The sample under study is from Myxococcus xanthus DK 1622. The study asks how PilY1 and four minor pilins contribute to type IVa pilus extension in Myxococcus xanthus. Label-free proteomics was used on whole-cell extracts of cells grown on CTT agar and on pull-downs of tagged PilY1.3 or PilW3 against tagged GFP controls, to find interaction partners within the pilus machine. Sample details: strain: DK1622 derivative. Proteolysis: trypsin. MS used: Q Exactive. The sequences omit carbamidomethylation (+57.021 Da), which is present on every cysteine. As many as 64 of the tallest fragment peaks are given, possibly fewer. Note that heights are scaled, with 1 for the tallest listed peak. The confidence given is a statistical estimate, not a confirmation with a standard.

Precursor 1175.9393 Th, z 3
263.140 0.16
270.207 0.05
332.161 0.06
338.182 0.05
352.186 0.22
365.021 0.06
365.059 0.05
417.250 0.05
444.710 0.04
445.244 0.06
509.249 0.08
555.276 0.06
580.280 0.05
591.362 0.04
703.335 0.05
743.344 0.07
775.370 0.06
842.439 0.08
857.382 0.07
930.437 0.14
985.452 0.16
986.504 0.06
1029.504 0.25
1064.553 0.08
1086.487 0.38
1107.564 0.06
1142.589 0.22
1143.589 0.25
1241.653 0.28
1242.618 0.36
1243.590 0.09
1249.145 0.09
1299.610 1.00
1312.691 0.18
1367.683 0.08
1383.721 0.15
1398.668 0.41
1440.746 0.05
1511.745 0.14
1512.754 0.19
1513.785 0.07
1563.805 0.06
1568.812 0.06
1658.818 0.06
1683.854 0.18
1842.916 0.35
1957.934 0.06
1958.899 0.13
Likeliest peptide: TTTSSLMAHVLVAAGKDPSFLVGGVTQNYAGNYR [90%]
Mods: none | Calculated monoisotopic mass: 3524.7722 Da | Precursor error: +6.8 ppm | Bonds covered: 20 of 33 | Observed mass: 3524.796 Da
Peak labels: 338.182: y2, 509.249: y4, 580.280: y5, 743.344: y6, 857.382: y7, 985.452: y8, 1086.487: y9, 1299.610: y12, 1398.668: y13, 1511.745: y14, 1658.818: y15, 1842.916: y17, 1957.934: y18, 1107.564: y21^2, 1249.145: y24^2, 930.437: b9, 1029.504: b10, 1142.589: b11, 1241.653: b12, 1312.691: b13, 1383.721: b14, 1440.746: b15, 1683.854: b17, 842.439: b17^2, 1064.553: b21^2, 775.370: b8-18, 332.161: internal SLM, 417.250: internal FLVG, 445.244: internal PSFL, 1143.589: b11+i, 1512.754: y14+i